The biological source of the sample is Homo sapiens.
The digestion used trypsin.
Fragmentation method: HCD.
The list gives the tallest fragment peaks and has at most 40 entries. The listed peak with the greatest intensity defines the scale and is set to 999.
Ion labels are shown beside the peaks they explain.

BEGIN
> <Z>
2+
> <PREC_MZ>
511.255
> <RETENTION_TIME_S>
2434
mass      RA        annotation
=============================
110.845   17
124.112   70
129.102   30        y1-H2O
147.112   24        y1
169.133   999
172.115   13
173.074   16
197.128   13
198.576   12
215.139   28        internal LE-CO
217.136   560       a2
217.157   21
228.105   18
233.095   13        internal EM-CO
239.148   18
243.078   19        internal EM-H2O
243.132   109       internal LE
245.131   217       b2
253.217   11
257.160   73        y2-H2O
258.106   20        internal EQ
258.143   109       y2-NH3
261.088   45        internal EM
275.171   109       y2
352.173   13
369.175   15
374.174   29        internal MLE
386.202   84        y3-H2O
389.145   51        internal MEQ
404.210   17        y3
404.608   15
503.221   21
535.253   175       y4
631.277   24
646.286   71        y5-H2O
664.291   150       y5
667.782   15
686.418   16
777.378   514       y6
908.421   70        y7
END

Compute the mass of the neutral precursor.
1020.495 Da, the result of (m/z minus 1.00728) times 2.

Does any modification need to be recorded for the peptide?
No, none to report.

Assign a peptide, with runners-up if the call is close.
- LMLEMEQK [0.99]